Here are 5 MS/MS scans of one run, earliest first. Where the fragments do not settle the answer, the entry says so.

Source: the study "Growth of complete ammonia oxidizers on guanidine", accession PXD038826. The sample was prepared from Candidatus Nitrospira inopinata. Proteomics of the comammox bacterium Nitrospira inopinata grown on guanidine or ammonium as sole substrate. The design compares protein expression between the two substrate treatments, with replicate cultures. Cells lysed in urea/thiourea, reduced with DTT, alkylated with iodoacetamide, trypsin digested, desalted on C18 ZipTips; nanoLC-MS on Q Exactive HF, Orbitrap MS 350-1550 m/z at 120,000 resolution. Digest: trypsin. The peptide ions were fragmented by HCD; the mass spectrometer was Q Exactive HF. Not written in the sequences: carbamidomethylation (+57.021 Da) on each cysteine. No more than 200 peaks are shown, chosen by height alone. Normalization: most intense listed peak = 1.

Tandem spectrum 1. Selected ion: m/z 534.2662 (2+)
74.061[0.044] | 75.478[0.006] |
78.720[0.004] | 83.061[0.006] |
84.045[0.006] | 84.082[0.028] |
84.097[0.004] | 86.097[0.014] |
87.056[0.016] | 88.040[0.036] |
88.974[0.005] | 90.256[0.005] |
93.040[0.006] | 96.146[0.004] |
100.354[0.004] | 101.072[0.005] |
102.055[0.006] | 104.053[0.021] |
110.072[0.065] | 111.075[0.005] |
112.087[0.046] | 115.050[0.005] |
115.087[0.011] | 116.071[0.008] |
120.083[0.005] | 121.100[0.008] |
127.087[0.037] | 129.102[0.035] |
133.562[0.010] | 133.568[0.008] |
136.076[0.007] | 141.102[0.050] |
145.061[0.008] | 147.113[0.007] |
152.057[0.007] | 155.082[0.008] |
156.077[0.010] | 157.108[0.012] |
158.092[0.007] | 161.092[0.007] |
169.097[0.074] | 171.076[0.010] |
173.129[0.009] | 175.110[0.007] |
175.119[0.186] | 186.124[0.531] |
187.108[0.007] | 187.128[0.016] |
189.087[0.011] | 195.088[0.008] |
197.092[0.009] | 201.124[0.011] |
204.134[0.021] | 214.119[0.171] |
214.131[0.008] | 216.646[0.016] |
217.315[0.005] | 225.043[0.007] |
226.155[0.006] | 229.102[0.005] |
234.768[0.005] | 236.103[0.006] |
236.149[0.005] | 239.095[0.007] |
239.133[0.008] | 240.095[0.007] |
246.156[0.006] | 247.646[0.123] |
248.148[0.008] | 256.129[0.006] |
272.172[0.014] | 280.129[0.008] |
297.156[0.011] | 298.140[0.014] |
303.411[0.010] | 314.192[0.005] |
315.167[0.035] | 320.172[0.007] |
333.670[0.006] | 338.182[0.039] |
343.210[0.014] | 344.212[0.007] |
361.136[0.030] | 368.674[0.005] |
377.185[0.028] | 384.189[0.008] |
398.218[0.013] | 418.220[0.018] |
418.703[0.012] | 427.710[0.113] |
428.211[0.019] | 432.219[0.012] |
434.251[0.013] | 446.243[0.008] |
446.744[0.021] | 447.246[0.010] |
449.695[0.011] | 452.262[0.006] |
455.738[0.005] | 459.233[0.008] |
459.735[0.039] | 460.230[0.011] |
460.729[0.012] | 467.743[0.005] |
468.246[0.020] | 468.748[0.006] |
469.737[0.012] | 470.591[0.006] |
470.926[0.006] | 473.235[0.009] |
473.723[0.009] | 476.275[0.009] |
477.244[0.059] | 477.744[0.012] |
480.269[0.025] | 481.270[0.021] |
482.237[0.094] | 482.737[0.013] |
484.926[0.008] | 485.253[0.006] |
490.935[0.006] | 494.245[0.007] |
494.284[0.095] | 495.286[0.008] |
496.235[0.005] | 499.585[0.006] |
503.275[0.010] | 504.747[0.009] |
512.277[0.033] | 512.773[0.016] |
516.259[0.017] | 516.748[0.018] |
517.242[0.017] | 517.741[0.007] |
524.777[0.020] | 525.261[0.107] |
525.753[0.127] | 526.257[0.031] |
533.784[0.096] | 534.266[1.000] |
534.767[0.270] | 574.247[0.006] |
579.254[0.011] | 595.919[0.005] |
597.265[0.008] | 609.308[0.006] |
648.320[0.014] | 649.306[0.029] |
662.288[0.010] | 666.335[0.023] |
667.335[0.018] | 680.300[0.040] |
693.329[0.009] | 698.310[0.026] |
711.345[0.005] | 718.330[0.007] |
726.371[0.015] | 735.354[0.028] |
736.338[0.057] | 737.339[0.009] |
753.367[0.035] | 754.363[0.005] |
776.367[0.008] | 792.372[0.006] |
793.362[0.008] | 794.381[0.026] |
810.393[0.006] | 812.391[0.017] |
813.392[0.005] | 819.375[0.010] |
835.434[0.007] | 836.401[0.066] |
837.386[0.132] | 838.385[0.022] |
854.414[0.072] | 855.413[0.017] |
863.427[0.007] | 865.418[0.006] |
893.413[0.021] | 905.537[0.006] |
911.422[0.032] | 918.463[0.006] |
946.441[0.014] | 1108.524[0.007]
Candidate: NVTSGDYRR
Assignment confidence: 90%
Elemental formula: C43H70N16O16 | Error: +2.1 ppm | Explained intensity: 67% | Bonds covered: 7 of 8 | Order not shown by the fragments: Y7-R8
What each peak is: 74.061 T immonium, 87.056 a1, 88.040 D immonium, 112.087 R-NH3 immonium, 136.076 Y immonium, 145.061 SG internal, 157.108 y1-H2O, 158.092 y1-NH3, 161.092 TS-CO internal, 171.076 TS-H2O internal, 173.129 VT-CO internal, 175.119 y1, 186.124 a2, 187.128 a2 M+1, 189.087 TS internal, 197.092 b2-NH3, 201.124 VT internal, 214.119 b2, 297.156 b3-H2O, 298.140 b3-NH3, 314.192 y2-NH3, 315.167 b3, 320.172 YR internal, 333.670 y5++, 361.136 TSGD internal, 368.674 y6-NH3++, 377.185 y6++, 384.189 b4-H2O, 418.703 y7-H2O++, 427.710 y7++, 428.211 y7++ M+1, 476.275 y3-H2O, 477.244 y8++, 477.744 y8++ M+1, 494.284 y3, 495.286 y3 M+1, 525.261 parent-H2O++, 525.753 parent-NH3++, 526.257 parent-NH3++ M+1, 534.266 parent++, 534.767 parent++ M+1, 574.247 b6, 609.308 y4, 648.320 y5-H2O, 649.306 y5-NH3, 666.335 y5, 667.335 y5 M+1, 735.354 y6-H2O, 736.338 y6-NH3, 737.339 y6-NH3 M+1, 753.367 y6, 754.363 y6 M+1, 836.401 y7-H2O, 837.386 y7-NH3, 838.385 y7-NH3 M+1, 854.414 y7, 855.413 y7 M+1, 865.418 a8, 893.413 b8

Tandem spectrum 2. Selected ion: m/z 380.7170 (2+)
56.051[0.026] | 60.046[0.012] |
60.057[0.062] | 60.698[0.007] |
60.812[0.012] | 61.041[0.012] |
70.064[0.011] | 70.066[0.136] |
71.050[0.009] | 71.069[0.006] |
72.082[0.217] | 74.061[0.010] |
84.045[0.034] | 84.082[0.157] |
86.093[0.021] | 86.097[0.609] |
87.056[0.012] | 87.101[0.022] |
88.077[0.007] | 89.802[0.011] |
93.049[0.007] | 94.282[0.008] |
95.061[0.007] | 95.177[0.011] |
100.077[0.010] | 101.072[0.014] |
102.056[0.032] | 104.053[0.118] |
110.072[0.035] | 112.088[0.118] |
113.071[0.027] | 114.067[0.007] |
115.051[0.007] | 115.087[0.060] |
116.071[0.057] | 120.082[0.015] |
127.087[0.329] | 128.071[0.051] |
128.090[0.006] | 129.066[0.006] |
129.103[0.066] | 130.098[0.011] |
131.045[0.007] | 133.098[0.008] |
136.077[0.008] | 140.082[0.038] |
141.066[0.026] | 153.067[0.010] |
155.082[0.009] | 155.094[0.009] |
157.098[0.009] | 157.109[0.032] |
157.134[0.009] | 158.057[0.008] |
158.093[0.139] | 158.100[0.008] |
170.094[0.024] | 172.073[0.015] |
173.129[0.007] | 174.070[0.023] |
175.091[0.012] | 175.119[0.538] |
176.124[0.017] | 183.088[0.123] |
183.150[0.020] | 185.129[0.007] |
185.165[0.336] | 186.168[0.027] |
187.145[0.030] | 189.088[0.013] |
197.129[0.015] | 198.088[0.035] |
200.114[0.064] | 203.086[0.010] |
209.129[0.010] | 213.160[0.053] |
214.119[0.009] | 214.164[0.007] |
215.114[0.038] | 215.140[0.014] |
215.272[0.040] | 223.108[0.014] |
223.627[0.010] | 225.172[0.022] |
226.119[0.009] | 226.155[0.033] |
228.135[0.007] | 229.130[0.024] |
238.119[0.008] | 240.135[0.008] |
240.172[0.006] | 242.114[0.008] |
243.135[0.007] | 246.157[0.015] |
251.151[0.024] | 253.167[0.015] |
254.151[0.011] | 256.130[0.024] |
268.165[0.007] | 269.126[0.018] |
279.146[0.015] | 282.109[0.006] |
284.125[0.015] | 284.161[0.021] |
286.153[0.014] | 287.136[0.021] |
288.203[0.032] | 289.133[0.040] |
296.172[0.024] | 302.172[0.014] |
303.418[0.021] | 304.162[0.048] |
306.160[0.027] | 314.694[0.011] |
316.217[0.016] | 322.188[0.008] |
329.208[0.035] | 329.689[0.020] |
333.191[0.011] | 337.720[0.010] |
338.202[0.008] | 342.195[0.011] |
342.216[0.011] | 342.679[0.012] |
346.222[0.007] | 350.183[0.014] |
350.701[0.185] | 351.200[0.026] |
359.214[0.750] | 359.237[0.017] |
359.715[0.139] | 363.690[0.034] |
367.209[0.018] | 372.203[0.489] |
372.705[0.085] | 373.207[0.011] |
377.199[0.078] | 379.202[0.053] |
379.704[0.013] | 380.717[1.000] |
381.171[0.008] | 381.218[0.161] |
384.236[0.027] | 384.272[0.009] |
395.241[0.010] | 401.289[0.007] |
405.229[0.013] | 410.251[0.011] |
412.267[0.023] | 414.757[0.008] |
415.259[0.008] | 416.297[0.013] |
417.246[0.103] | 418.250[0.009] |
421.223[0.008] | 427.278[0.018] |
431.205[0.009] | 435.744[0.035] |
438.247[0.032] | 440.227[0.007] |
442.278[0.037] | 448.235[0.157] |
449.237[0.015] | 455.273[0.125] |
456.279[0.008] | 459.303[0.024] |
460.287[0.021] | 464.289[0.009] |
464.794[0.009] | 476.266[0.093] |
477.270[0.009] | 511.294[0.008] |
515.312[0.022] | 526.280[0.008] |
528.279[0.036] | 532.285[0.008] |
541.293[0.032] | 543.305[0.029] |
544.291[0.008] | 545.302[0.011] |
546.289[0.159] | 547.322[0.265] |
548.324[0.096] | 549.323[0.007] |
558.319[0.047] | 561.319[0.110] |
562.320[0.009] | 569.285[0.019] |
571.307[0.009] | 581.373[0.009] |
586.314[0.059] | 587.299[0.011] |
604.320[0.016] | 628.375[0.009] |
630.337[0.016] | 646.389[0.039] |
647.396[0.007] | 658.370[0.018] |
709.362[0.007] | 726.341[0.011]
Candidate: unassigned

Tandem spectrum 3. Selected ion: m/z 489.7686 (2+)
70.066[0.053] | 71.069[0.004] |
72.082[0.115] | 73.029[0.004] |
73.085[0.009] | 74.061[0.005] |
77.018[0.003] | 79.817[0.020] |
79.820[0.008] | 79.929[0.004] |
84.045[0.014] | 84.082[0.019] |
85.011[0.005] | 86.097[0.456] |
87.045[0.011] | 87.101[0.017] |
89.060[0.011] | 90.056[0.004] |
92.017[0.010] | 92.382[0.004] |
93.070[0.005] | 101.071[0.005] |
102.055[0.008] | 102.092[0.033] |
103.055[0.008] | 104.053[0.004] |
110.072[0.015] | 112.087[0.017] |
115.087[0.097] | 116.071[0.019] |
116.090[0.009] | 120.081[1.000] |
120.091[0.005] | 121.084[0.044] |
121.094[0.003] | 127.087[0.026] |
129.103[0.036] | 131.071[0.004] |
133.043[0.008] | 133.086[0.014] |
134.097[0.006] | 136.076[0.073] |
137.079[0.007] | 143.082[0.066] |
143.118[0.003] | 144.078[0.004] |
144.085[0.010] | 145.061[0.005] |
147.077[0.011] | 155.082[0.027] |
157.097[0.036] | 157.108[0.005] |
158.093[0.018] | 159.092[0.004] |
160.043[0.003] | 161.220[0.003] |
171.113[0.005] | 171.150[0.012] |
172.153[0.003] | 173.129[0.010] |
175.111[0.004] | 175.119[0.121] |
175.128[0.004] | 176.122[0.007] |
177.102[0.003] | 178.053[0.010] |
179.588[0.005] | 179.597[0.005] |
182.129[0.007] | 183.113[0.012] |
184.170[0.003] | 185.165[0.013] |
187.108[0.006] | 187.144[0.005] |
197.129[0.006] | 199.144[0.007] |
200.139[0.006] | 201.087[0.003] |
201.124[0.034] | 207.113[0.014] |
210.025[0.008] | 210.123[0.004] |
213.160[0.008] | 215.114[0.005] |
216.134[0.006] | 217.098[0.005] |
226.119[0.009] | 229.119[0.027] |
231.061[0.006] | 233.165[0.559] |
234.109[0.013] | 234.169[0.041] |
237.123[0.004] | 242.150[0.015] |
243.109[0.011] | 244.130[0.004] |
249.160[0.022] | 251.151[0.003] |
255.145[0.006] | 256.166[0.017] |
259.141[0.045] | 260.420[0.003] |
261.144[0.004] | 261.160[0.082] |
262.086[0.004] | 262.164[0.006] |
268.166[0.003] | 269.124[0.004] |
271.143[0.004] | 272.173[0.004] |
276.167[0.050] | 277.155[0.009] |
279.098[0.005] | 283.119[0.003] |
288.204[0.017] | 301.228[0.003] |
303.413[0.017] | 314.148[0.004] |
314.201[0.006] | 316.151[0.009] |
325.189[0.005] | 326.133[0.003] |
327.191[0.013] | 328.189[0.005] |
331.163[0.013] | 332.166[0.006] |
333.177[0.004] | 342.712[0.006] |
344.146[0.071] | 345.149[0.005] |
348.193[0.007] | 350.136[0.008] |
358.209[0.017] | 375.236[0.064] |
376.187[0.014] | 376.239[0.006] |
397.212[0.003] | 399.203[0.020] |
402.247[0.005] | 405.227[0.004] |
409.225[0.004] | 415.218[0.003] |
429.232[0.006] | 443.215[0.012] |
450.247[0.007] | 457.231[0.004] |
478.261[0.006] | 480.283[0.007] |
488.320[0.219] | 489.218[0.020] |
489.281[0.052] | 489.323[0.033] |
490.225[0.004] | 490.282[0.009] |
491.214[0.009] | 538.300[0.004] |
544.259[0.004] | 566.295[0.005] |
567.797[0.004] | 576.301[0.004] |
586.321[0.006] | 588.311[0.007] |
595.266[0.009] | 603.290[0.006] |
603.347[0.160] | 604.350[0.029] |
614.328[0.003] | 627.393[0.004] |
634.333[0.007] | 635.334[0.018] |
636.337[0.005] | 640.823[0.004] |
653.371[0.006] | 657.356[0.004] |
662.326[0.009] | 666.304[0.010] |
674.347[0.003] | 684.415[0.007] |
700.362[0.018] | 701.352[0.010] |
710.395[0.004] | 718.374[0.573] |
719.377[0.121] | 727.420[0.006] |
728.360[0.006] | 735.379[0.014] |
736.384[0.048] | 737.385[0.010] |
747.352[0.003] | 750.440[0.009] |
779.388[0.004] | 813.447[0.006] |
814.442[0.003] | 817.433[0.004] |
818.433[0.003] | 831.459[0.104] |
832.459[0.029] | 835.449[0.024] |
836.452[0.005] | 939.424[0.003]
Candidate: FLDDLVTR
Assignment confidence: 90%
Elemental formula: C44H71N11O14 | Error: +4.5 ppm | Explained intensity: 69% | Bonds covered: 6 of 7 | Order not shown by the fragments: D4-L5
What each peak is: 72.082 V immonium, 73.085 V immonium M+1, 74.061 T immonium, 86.097 L/I immonium, 87.101 L/I immonium M+1, 112.087 R-NH3 immonium, 120.081 F immonium, 121.084 F immonium M+1, 157.108 y1-H2O, 158.093 y1-NH3, 173.129 VT-CO internal, 175.119 y1, 176.122 y1 M+1, 183.113 VT-H2O internal, 185.165 LV-CO internal, 201.124 VT internal, 213.160 LV internal, 229.119 LD internal, 231.061 DD internal, 233.165 a2, 234.169 a2 M+1, 259.141 y2-NH3, 261.160 b2, 262.164 b2 M+1, 276.167 y2, 328.189 DLV internal, 344.146 LDD internal, 345.149 LDD internal M+1, 348.193 a3, 358.209 y3-NH3, 375.236 y3, 376.187 b3, 376.239 y3 M+1, 429.232 DLVT internal, 443.215 DDLV internal, 457.231 LDDL internal, 586.321 y5-NH3, 603.347 y5, 604.350 y5 M+1, 700.362 y6-H2O, 701.352 y6-NH3, 718.374 y6, 719.377 y6 M+1, 813.447 y7-H2O, 831.459 y7, 832.459 y7 M+1

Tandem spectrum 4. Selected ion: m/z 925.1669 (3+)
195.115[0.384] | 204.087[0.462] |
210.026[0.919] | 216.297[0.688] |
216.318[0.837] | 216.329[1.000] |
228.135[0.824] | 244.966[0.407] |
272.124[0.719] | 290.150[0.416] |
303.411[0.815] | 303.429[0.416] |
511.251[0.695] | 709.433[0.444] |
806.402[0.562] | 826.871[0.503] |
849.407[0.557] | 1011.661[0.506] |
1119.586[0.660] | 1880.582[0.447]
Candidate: no peptide assigned

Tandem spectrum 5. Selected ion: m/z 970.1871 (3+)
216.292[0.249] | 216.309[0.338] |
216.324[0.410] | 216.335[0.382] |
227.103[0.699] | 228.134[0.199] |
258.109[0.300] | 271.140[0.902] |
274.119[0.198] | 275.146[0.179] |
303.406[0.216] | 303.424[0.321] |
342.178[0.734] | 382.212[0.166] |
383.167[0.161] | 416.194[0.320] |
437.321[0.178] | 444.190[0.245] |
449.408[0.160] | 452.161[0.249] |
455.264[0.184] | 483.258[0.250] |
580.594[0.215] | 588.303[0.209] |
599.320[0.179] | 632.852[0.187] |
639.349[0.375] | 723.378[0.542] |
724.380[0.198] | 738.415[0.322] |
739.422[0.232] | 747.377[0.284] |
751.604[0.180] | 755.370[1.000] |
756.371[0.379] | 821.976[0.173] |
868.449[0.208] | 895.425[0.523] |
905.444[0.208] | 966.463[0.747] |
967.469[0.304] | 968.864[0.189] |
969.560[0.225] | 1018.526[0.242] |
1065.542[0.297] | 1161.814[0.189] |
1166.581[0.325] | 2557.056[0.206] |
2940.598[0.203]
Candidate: no confident match